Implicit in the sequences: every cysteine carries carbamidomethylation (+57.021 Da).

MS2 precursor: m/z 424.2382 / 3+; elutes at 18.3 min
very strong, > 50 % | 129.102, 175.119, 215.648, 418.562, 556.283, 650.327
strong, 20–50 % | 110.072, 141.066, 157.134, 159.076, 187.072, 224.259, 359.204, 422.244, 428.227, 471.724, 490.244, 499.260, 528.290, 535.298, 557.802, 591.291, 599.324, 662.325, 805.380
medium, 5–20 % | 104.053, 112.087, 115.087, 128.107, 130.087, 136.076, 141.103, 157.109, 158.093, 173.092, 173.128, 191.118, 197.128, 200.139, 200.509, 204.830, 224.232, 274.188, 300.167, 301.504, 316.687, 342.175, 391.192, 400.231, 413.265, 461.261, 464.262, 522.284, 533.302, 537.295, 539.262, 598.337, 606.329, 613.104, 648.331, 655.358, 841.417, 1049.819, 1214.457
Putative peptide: RAAEAGVADRVR
Est. probability: 99%
Also possible: n/a
Calculated monoisotopic mass: 1269.6902 Da
Share of listed intensity explained: 43%
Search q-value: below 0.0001
Neutral mass: 1269.693 Da
Fragment annotation: immonium R-NH3 = 112.087, y1-H2O = 157.109, y1-NH3 = 158.093, y1 = 175.119, y3++ = 215.648, y2 = 274.188, y5-NH3++ = 300.167, a4 = 400.231, y3-NH3 = 413.265, parent-NH3+++ = 418.562, y8++ = 422.244, b4 = 428.227, b5 = 499.260, y10++ = 522.284, y4-NH3 = 528.290, b6-NH3 = 539.262, b6 = 556.283, y11++ = 557.802, y5-H2O = 598.337, y5-NH3 = 599.324, b7 = 655.358, b9 = 841.417

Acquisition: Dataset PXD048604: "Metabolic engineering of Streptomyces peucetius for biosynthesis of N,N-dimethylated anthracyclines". The sample material stems from Streptomyces peucetius subsp. caesius. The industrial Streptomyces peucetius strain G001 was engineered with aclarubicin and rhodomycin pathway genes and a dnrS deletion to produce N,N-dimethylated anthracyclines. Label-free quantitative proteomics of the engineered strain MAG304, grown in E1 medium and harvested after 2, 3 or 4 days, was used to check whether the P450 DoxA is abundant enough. Proteins were subjected to digestion with trypsin. Acquired on Q Exactive HF with HCD.